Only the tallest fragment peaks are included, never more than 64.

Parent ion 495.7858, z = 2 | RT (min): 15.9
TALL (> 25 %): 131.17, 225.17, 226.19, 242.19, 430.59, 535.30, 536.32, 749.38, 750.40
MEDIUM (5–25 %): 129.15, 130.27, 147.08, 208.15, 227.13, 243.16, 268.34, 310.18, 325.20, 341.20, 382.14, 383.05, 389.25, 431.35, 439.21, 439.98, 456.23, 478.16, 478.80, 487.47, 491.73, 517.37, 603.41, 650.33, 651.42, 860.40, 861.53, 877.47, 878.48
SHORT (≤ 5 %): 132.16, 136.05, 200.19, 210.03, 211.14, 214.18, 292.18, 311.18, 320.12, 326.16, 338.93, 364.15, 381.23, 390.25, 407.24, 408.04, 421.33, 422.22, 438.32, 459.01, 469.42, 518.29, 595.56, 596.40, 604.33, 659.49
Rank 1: LQVDPKYK
Probability: 99%
Calculated monoisotopic mass: 989.5546 Da | Precursor mass error: +2.5 ppm | Matched intensity: 44% | Bond coverage: 6 of 7 | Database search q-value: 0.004 | Precursor neutral mass: 989.557 Da | Termini: one end was not made by the enzyme | Order not shown by the fragments: P5-K6
Assigned peaks:
mz,ion
129.15,y1-18
136.05,imm. Y
147.08,y1
214.18,a2
225.17,b2-17
242.19,b2
292.18,y2-18
310.18,y2
341.20,b3
439.21,b4-17 or y7^2+
456.23,b4
535.30,y4
650.33,y5
651.42,y5 13C
749.38,y6
860.40,y7-17
877.47,y7

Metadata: In terms of species, the sample is from Sus scrofa domesticus. Extracellular vesicles isolated by differential ultracentrifugation and 0.22 µm filtration; lysed in 8 M urea, trypsin digested; nano-LC C18 75 min gradient on UltiMate 3000 coupled to Orbitrap Fusion Lumos, positive mode, data-dependent acquisition. Sample conditions: strain: Duroc; material: seminal plasma extracellular vesicles; method: nano-LC C18, Orbitrap Fusion Lumos, positive mode, data-dependent acquisition. Cleavage enzyme: trypsin. Fragmentation: HCD. Low-resolution MS/MS; allow 0.5 m/z on fragment masses.